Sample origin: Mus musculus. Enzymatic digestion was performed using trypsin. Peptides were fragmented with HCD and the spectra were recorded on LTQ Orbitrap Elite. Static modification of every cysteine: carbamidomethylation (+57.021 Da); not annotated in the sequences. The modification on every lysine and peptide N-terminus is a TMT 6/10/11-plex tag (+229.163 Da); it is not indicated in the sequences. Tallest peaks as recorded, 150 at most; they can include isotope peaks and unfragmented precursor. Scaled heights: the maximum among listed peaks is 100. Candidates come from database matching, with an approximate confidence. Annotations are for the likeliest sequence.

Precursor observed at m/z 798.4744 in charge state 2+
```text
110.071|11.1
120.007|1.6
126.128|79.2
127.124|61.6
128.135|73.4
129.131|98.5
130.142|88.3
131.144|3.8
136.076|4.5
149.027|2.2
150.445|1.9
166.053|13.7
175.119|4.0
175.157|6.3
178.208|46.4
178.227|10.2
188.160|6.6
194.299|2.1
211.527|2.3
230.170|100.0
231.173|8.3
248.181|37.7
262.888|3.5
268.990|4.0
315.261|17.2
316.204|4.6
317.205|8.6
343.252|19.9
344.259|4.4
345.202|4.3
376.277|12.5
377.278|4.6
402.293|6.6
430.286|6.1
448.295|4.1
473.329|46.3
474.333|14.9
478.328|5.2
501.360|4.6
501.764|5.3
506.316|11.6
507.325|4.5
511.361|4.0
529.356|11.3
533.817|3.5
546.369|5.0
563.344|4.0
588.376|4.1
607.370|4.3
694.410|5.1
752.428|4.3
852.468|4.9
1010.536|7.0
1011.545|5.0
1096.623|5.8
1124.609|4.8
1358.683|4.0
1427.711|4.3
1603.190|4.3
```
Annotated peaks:
m/z 376.277: y(1)
m/z 473.329: y(2)
m/z 343.252: b(1)
m/z 506.316: b(2)
m/z 607.370: b(3)
m/z 694.410: b(4)
m/z 852.468: b(6)
m/z 1010.536: b(8)
m/z 315.261: a(1)
m/z 478.328: a(2)
m/z 136.076: immonium Y
m/z 230.170: intact tag
m/z 126.128: tag reporter
m/z 127.124: tag reporter
m/z 128.135: tag reporter
m/z 129.131: tag reporter
m/z 130.142: tag reporter
m/z 131.144: tag reporter
m/z 231.173: intact tag iso1
m/z 377.278: y(1) iso1
m/z 474.333: y(2) iso1
m/z 1011.545: b(8) iso1
Possible identities: {"IYTSGTTGLPK": 0.98}
Mods: only the fixed ones
Chemical formula: C67[13C]8H124N14[15N]2O21
Termini: one end was not made by the enzyme
Order taken from the database: G5-T6, T7-G8